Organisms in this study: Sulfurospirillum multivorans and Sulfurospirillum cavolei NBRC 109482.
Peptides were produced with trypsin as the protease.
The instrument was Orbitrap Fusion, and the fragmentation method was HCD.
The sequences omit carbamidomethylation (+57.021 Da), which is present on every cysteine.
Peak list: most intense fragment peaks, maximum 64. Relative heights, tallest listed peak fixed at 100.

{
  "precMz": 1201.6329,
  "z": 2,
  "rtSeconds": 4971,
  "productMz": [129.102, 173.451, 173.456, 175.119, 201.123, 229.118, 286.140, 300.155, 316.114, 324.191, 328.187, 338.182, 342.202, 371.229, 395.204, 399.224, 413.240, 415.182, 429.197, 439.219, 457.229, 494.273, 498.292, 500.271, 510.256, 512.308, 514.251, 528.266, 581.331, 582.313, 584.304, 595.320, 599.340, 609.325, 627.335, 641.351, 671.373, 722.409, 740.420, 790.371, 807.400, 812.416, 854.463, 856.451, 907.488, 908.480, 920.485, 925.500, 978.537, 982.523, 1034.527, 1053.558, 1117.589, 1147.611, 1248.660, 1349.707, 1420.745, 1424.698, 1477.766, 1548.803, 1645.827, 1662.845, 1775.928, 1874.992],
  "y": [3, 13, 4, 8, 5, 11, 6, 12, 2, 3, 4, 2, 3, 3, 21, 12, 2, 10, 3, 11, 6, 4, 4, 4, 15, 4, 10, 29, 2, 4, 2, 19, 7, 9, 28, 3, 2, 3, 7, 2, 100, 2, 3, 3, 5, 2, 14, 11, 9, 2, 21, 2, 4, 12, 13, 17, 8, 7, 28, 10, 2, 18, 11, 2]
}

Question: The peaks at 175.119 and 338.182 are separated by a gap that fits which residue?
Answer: The match is tyrosine (Y): gap 163.063, residue mass 163.063.

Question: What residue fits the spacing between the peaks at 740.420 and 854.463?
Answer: The distance between the peaks is 114.043, which fits the residue mass of asparagine (N), 114.043.

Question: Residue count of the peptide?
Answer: 23 residues in total.

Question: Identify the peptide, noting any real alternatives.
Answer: EVLDAVINAGATTLNIPDTVGYR [high, 99%]

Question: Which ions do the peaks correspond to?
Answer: y(1) 175.12; a(2) 201.12; b(2) 229.12; internal DAV 286.14; internal LDA 300.16; b(3)-H2O 324.19; internal VLD 328.19; y(2) 338.18; b(3) 342.20; y(3) 395.20; internal VLDA 399.22; b(4)-H2O 439.22; b(4) 457.23; y(4) 494.27; a(5) 500.27; b(5)-H2O 510.26; b(5) 528.27; y(5) 595.32; a(6) 599.34; b(6)-H2O 609.33; b(6) 627.34; b(7)-H2O 722.41; b(7) 740.42; y(7)-NH3 790.37; y(7) 807.40; b(8) 854.46; b(9)-H2O 907.49; b(9)-NH3 908.48; y(8) 920.49; b(9) 925.50; b(10) 982.52; y(9) 1034.53; b(11) 1053.56; y(10) 1147.61; y(11) 1248.66; y(12) 1349.71; y(13) 1420.75; y(14) 1477.77; y(15) 1548.80; y(16)-NH3 1645.83; y(16) 1662.85; y(17) 1775.93; y(18) 1874.99

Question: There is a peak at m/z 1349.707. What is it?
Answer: The identity of the m/z 1349.707 peak is y(12): the last 12 residues (TTLNIPDTVGYR), charge 1+.

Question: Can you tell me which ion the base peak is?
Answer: The peak at m/z 807.400 is the ion y(7), which here means the last 7 residues (PDTVGYR), charge 1+.

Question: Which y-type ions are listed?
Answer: y1, y2, y3, y4, y5, y7, y8, y9, y10, y11, y12, y13, y14, y15, y16, y17 and y18.

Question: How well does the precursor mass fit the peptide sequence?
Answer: Computed m/z 1201.6317, giving +1.0 ppm error.